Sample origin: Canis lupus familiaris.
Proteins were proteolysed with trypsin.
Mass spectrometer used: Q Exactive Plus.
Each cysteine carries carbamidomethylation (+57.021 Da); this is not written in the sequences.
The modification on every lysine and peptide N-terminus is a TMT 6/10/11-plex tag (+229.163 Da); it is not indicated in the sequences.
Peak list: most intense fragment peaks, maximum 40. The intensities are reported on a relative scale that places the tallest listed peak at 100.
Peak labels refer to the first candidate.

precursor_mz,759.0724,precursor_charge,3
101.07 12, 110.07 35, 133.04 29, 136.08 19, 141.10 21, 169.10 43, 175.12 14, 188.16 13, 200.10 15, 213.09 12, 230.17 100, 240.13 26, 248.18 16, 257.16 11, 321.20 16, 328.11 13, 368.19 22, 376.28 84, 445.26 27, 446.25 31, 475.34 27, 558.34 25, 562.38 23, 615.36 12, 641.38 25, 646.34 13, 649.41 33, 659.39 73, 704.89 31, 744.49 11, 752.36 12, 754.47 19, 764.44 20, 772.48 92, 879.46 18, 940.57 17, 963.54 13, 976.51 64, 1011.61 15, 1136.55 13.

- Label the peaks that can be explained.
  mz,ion
101.07,imm. Q
133.04,imm. C(cam)
141.10,internal PA-CO
169.10,internal PA
200.10,internal AQ
213.09,internal PD
230.17,intact tag
240.13,internal PAA
328.11,internal PDD
368.19,internal PAAQ
376.28,y1
445.26,b2
475.34,y2
558.34,b3
562.38,y3
641.38,b4-H2O
649.41,y4
659.39,b4
744.49,a5
752.36,y12(2+)
754.47,b5-H2O
764.44,y5
772.48,b5
879.46,y6
940.57,b7
976.51,y7
1011.61,b8
1136.55,y8

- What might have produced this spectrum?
  SQLTLPAAQCPDDSSVK
Posterior probability: 0.99

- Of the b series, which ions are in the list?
  b2, b3, b4, b5, b7 and b8.

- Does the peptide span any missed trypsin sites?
  No.

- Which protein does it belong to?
  Ig-like domain-containing protein (A0A8C0Q611), residues 176 to 192 (other genes whose proteins hold it: 6).

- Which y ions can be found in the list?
  y1, y2, y3, y4, y5, y6, y7, y8 and y12.